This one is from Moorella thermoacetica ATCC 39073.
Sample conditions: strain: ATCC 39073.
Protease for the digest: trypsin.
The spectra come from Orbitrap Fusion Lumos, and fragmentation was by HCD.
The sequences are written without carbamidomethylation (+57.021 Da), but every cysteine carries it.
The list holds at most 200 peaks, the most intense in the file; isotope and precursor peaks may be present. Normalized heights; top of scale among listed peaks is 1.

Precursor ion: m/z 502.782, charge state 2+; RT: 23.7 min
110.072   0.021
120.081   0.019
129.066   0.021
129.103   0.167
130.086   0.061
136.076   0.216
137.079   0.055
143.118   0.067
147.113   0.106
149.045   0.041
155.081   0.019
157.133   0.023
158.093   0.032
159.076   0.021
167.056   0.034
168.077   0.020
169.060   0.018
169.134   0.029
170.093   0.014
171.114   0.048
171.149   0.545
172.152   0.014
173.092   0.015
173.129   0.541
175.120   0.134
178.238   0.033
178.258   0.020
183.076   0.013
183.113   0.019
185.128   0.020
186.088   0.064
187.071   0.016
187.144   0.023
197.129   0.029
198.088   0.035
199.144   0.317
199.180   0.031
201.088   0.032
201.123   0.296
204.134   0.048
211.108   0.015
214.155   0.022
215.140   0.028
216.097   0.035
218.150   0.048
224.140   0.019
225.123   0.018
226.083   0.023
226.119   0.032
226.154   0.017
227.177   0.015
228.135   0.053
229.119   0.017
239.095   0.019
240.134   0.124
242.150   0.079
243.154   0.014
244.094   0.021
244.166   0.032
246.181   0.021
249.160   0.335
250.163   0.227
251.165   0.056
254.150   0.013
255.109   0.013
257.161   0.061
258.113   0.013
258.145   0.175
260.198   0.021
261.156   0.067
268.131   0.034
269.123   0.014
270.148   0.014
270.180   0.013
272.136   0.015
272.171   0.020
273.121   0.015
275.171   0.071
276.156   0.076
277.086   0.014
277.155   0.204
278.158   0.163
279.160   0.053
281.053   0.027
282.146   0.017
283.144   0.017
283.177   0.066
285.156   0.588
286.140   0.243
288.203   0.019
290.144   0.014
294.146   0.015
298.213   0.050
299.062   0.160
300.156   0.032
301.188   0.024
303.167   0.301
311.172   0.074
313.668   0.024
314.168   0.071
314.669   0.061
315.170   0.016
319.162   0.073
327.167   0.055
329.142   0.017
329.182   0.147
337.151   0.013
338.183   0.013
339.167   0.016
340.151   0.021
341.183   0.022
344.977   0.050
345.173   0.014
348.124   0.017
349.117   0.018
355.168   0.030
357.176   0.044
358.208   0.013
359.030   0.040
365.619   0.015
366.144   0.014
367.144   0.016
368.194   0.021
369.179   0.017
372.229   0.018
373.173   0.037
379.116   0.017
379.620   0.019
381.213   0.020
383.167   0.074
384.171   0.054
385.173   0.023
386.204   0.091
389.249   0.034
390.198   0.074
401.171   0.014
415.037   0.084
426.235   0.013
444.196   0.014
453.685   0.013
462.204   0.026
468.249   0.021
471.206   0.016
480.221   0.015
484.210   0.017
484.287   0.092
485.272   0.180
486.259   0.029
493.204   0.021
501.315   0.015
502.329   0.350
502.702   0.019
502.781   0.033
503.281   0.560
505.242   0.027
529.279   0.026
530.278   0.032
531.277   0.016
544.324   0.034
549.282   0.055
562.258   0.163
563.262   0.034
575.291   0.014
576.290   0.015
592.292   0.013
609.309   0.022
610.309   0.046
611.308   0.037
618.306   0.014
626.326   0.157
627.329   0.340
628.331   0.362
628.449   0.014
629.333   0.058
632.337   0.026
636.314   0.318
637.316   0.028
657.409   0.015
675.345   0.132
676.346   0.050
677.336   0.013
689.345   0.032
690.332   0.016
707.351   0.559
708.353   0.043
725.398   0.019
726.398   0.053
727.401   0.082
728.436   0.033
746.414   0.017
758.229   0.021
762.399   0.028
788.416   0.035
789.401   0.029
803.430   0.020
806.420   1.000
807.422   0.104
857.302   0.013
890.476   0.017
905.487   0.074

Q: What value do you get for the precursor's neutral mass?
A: It comes to 1003.549 Da, via (m/z − 1.00728) × 2.

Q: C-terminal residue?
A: Arginine, i.e. R.

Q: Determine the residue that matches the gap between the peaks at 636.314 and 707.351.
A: Observed 71.037, residue mass 71.037, matched to alanine (A).

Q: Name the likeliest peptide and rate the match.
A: VVVASCTIR, firm

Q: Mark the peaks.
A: 175.120 y1 | 288.203 y2 | 389.249 y3 | 549.282 y4 | 636.314 y5 | 707.351 y6 | 806.420 y7 | 905.487 y8 | 199.144 b2 | 298.213 b3 | 158.093 y1-17 | 372.229 y3-17 | 618.306 y5-18 | 689.345 y6-18 | 345.173 y6-18^2+ | 788.416 y7-18 | 171.149 a2 | 502.781 prec^2+ | 240.134 int(VAS-18) | 258.145 int(VAS) | 270.180 int(VVA) | 349.117 int(SCT) | 462.204 int(SCTI) | 172.152 a2 M+1 | 637.316 y5 M+1 | 708.353 y6 M+1 | 807.422 y7 M+1

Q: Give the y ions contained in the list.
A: y1, y2, y3, y4, y5, y6, y7 and y8.

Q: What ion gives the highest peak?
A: m/z 806.420 is due to y7, that is, the last 7 residues (VASCTIR), charge 1+.